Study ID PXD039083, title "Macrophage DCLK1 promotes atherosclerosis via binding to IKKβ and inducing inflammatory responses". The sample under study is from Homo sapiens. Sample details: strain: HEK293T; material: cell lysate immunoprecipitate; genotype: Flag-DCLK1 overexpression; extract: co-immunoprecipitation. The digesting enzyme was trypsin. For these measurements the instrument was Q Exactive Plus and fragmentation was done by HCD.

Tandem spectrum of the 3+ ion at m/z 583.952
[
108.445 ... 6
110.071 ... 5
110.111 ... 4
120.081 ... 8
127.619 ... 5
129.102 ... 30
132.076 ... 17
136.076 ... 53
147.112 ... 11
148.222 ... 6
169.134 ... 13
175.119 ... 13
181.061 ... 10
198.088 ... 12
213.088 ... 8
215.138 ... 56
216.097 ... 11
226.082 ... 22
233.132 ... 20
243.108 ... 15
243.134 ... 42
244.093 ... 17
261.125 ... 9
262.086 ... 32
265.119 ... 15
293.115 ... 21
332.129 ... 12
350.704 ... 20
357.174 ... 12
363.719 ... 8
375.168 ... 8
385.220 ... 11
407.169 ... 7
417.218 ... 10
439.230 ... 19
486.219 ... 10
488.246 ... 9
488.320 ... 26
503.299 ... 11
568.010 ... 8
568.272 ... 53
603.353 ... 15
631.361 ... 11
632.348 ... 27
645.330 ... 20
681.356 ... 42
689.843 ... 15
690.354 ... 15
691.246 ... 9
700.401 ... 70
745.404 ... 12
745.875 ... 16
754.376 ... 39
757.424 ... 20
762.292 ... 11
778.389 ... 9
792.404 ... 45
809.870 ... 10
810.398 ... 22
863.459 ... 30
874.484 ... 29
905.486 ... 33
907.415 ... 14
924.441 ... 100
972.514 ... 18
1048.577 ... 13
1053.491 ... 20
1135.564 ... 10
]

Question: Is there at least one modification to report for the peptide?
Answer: Negative.

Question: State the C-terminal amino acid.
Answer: Arginine, R.

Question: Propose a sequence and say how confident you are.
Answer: NQEDNTGKYPDIISR 99%

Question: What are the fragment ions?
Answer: 175.119 [y1], 488.320 [y4], 603.353 [y5], 700.401 [y6], 350.704 [y6(2+)], 863.459 [y7], 1048.577 [y9], 632.348 [y11(2+)], 689.843 [y12(2+)], 754.376 [y13(2+)], 243.108 [b2], 226.082 [b2-17], 136.076 [imm(Y)]

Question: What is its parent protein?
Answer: DNA ligase 1 (LIG1, P18858), residues 590 to 604.

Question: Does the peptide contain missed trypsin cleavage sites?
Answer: Uncut after K8; total 1.